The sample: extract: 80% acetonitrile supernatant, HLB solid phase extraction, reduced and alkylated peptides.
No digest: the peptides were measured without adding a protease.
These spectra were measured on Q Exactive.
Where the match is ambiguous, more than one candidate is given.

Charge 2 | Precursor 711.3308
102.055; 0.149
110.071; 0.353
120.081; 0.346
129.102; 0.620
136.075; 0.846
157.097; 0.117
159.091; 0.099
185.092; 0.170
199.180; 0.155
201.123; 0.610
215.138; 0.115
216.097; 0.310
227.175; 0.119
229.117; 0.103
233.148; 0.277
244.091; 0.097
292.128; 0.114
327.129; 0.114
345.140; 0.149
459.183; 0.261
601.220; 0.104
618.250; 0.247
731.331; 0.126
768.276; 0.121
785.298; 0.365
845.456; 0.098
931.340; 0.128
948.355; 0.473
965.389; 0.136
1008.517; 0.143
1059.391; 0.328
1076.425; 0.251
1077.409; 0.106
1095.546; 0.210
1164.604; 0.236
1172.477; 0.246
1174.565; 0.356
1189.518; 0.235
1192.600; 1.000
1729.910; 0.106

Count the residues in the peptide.
12 residues in total.

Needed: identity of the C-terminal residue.
T, threonine.

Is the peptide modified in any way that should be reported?
The answer is no.

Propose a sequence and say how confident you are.
TNENPDNYQLIT [very high]

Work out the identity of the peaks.
y1-18 (102.06) | imm Y (136.08) | internal LI-28 (199.18) | y2-18 (215.14) | b2 (216.10) | internal LI (227.18) | y2 (233.15) | internal NE (244.09) | internal YQ (292.13) | b3-18 (327.13) | b3 (345.14) | b4 (459.18) | internal PDNYQ (618.25) | internal PDNYQL (731.33) | b7-17 (768.28) | b7 (785.30) | b8-17 (931.34) | b8 (948.36) | b9-17 (1059.39) | b9 (1076.43) | b10-17 (1172.48) | b10 (1189.52)

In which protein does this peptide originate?
Pancreatic triacylglycerol lipase (Pnlip, Q6P8U6), residues 59 to 70; the same sequence is also encoded elsewhere (other genes: 1).

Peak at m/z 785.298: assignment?
m/z 785.298, ion b7, the first 7 residues (TNENPDN), charge 1+.

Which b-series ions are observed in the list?
b2, b3, b4, b7, b8, b9 and b10.